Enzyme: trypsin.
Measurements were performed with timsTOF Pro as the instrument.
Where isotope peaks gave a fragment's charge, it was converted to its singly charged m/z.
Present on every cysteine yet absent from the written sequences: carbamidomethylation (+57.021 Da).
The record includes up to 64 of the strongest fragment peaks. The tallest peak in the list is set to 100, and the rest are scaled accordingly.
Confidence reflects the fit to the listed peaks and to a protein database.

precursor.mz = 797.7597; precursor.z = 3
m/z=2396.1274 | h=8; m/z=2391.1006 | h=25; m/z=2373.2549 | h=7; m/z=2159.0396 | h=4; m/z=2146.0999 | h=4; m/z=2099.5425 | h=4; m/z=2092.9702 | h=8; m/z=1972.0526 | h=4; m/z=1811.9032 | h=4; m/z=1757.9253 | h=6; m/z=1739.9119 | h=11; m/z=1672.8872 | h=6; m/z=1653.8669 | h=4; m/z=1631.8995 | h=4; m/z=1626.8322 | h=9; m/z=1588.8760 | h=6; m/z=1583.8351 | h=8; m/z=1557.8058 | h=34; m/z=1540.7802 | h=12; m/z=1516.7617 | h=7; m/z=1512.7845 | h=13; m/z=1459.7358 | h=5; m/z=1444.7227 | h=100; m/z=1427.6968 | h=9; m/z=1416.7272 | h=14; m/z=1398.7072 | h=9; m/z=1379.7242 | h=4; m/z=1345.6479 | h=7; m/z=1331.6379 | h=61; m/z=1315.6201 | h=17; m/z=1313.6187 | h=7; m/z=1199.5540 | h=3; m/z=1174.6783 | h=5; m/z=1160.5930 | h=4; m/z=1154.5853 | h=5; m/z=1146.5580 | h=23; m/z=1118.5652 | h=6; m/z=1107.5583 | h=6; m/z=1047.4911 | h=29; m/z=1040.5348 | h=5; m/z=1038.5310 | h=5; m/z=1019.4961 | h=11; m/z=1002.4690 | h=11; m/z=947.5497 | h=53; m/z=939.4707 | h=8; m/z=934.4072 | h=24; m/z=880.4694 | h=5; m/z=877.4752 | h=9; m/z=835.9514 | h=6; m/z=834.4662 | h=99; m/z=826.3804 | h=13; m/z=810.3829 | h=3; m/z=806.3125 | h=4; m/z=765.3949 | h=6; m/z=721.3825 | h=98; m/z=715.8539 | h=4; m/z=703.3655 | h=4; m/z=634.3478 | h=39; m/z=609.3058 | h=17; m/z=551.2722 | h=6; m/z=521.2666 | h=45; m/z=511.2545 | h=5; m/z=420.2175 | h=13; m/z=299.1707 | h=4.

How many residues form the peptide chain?
A total of 22 residues.

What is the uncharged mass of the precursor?
It comes to 2390.257 Da, via (m/z − 1.00728) × 3.

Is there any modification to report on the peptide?
Yes. The peptide carries the following: oxidation on M6.

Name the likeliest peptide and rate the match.
KPFDAM[+15.9949]NNIVANLLLSLTSSAR (confidence 0.99)

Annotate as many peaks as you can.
{"299.1707": "internal-ANL", "420.2175": "y(4)", "521.2666": "y(5)", "609.3058": "b(11)++", "634.3478": "y(6)", "703.3655": "y(7)-H2O", "721.3825": "y(7)", "834.4662": "y(8)", "835.9514": "b(15)++", "934.4072": "b(8)", "947.5497": "y(9)", "1019.4961": "a(9)", "1047.4911": "b(9)", "1118.5652": "a(10)", "1146.5580": "b(10)", "1174.6783": "y(11)", "1313.6187": "b(12)-H2O", "1331.6379": "b(12)", "1416.7272": "a(13)", "1427.6968": "b(13)-NH3", "1444.7227": "b(13)", "1540.7802": "b(14)-NH3", "1557.8058": "b(14)", "1653.8669": "b(15)-NH3", "1739.9119": "b(16)-H2O", "1757.9253": "b(16)", "1972.0526": "b(18)", "2146.0999": "b(20)"}

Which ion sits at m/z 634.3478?
The m/z 634.3478 peak is y(6), meaning the last 6 residues (LTSSAR), charge 1+.